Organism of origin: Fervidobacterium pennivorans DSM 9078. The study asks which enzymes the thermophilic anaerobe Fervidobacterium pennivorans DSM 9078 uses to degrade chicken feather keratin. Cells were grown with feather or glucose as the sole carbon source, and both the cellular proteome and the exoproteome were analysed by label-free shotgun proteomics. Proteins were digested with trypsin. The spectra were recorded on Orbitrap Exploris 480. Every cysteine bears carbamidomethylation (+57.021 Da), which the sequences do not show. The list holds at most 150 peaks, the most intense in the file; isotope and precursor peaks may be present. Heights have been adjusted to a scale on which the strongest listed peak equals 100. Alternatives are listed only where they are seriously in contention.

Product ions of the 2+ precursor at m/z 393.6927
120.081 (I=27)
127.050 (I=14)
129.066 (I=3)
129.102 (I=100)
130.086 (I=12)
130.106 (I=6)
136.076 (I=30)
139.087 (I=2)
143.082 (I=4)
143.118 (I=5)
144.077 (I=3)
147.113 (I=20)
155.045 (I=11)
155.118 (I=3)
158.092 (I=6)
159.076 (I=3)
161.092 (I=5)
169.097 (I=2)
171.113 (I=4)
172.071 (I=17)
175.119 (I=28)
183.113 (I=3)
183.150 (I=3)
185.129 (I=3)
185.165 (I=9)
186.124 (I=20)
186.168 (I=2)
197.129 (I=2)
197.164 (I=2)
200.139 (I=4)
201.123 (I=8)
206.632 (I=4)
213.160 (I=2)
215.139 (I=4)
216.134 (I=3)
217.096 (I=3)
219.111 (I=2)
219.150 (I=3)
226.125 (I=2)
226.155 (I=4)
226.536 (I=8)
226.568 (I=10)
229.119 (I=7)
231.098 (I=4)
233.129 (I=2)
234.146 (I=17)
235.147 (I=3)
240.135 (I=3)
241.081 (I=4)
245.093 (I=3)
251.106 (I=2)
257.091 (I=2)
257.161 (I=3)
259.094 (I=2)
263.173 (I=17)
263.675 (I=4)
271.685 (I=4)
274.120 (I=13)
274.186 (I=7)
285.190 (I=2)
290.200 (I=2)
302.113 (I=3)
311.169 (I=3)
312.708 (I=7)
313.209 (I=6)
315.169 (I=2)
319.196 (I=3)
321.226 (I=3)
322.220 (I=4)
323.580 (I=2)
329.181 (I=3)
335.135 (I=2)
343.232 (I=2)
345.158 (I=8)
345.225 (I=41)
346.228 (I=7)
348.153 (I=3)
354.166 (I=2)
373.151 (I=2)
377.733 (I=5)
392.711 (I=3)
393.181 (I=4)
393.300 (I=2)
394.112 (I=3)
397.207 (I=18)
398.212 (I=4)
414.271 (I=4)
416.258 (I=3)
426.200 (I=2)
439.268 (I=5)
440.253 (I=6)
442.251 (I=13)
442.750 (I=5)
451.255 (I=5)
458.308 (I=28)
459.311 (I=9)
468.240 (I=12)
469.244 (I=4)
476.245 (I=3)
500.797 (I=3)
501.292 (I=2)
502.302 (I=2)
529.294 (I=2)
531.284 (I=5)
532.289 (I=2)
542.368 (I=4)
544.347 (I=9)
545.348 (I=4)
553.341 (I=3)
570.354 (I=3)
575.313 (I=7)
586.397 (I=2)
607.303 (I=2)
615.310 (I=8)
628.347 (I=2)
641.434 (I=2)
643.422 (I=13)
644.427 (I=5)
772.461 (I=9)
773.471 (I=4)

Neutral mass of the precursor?
The neutral mass is 785.371 Da, from (m/z − 1.00728) × 2.

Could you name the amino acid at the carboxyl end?
K, that is, lysine.

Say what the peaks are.
120.081 imm F, 129.102 y1-18, 130.086 y1-17, 130.106 y1-18 M+1, 136.076 imm Y, 144.077 a2, 147.113 y1, 155.045 b2-17, 172.071 b2, 216.134 y2-18, 234.146 y2, 235.147 y2 M+1, 302.113 b3-17, 373.151 b4-17, 397.207 y3, 398.212 y3 M+1, 468.240 y4, 469.244 y4 M+1, 615.310 y5

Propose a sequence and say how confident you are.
{"GNFAYSK": "98%"}

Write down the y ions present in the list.
y1, y2, y3, y4 and y5.

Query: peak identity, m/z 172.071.
The annotation at m/z 172.071 is b2, which stands for the first 2 residues (GN), charge 1+.

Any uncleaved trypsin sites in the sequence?
Missed sites: 0.